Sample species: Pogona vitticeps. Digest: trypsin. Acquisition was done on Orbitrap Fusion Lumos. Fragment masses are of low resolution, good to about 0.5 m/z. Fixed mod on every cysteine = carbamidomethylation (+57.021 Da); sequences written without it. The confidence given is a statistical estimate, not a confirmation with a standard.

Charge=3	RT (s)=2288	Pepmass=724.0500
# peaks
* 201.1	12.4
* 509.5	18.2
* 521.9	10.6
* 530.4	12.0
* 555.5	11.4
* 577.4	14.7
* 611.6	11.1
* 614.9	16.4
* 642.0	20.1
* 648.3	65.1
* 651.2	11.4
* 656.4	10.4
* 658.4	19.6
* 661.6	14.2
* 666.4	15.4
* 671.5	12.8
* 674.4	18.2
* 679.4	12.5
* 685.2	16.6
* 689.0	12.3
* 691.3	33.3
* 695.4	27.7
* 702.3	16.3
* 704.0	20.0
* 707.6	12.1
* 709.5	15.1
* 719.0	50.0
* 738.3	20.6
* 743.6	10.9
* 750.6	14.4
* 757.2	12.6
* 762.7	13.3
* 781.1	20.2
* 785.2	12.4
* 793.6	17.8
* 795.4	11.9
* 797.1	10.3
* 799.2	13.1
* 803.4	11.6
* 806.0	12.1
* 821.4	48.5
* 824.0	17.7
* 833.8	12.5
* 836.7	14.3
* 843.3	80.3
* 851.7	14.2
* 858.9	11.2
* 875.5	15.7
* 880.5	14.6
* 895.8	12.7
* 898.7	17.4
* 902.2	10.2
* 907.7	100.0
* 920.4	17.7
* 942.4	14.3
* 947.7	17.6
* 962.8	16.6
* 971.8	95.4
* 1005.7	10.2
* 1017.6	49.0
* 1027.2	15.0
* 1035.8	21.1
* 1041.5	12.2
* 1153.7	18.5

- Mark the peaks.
  a2 at 201.1 | y8++ at 509.5 | y4 at 530.4 | b10++ at 577.4 | y16+++ at 648.3 | y5 at 658.4 | b12-H2O++ or b17+++ at 666.4 | y17+++ at 691.3 | y12++ at 750.6 | b13++ at 757.2 | y6 at 821.4 | y14++ at 843.3 | y15++ at 907.7 | y7 at 920.4 | y16++ at 971.8 | y8 at 1017.6 | b10 at 1153.7

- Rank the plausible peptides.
  VEKEGQRPTQPVYQIQNR (confidence 99%)

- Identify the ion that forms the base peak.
  The ion at m/z 907.7 is y15++, corresponding to the last 15 residues (EGQRPTQPVYQIQNR), charge 2+.

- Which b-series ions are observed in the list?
  b10 and b13.

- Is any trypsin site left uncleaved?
  Cleavage did not occur after K3; the total is 1.

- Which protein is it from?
  Nonsense-mediated mRNA decay factor SMG9 (SMG9, A0A6J0UV38), residues 125 to 142.